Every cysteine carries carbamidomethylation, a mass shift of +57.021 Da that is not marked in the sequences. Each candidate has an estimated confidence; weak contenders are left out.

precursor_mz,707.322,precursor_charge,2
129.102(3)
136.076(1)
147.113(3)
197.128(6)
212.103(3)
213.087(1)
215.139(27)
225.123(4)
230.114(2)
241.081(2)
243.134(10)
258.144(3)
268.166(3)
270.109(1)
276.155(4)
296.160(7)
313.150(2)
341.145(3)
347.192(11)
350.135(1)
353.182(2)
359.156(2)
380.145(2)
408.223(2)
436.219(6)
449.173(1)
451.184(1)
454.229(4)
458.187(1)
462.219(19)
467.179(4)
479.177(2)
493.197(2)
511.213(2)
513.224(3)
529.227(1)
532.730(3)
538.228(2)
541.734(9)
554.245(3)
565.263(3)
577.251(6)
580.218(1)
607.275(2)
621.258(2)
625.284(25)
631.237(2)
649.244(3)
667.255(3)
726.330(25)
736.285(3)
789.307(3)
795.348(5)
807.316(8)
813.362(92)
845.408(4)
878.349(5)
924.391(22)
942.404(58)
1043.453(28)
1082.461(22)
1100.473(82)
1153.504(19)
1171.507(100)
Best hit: ELAGTESTYDAEK (99%)
Molecular formula: C59H92N14O26; Cleavages seen: 11 of 12; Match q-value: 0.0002; Protein: Uncharacterized protein (PPAR00522_LOCUS17407, A0A7S0VAL2); Neutral mass: 1412.629 Da; Residues the ladder does not order: E1-L2
Peak assignments: y1 at 147.113, y2 at 276.155, y3 at 347.192, y4 at 462.219, y5 at 625.284, y6 at 726.330, y7 at 813.362, y8 at 942.404, y9 at 1043.453, y10 at 1100.473, y11 at 1171.507, b2 at 243.134, y1-H2O at 129.102, y2-H2O at 258.144, y5-H2O at 607.275, y7-H2O at 795.348, y8-H2O at 924.391, y9-H2O++ at 513.224, y10-H2O at 1082.461, y10-H2O++ at 541.734, y11-H2O at 1153.504, y11-H2O++ at 577.251, b2-H2O at 225.123, b3-H2O at 296.160, b4-H2O at 353.182, b5-H2O at 454.229, a2 at 215.139, int. AGT-H2O at 212.103, int. AGT at 230.114, int. YDA at 350.135, int. AGTE at 359.156, int. TYD at 380.145, int. TYDA at 451.184, int. STYD at 467.179, int. YDAE at 479.177, Imm-Y at 136.076

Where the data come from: Derived from Polytomella sp. SAG 198.80. Experimental condition: strain: SAG 198.80; material: cells; medium: HAP medium with acetate (1 gC/L); time: exponential growth phase. The protease here was trypsin. The measurements were made on Q Exactive HF.